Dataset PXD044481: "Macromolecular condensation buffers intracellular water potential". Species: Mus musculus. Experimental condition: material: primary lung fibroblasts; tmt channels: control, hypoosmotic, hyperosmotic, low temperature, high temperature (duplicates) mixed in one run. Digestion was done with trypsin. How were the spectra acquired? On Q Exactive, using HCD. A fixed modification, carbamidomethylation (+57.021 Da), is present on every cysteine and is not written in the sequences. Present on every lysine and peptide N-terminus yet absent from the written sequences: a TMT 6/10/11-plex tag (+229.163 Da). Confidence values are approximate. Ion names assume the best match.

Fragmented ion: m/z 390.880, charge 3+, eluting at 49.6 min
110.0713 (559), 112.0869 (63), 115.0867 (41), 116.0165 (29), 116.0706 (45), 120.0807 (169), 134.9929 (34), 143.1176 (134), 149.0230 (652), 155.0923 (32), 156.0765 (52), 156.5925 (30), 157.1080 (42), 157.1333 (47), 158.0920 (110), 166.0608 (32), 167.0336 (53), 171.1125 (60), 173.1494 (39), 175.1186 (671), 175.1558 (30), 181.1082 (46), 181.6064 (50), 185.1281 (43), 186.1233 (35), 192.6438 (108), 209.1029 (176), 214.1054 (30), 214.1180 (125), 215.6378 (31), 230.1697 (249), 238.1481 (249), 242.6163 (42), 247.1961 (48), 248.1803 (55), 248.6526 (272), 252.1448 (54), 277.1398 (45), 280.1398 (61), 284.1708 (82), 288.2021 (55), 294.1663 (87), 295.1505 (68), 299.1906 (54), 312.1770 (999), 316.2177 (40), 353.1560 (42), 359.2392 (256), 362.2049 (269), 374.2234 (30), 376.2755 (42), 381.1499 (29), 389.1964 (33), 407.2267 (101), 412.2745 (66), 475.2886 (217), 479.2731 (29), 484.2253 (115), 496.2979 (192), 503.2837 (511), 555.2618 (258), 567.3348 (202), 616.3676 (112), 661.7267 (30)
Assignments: 175.1186 [y1 +R], 312.1770 [y2 +H], 156.5925 [y2^2+], 214.1054 [y3^2+ +D], 484.2253 [y4 +G], 242.6163 [y4^2+], 555.2618 [y5 +A], 503.2837 [b2 +CI], 616.3676 [b3 +L], 157.1080 [y1-H2O], 158.0920 [y1-NH3], 294.1663 [y2-H2O], 295.1505 [y2-NH3], 362.2049 [a1], 475.2886 [a2], 157.1333 [int(LA-CO)], 185.1281 [int(LA)], 381.1499 [int(AGDH)], 110.0713 [imm. H], 112.0869 [imm. R-NH3], 230.1697 [tag ion]
ID: CILAGDHR
Conf.: confident, 99%
Chemical formula: C46[13C]4H84N15[15N]O14S
Calculated monoisotopic mass: 1169.6178 Da
Cleavages seen: 6 of 7
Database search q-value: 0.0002
Protein's organism: Mus musculus
Precursor neutral mass: 1169.618 Da
Residues whose order the peaks leave open: C1-I2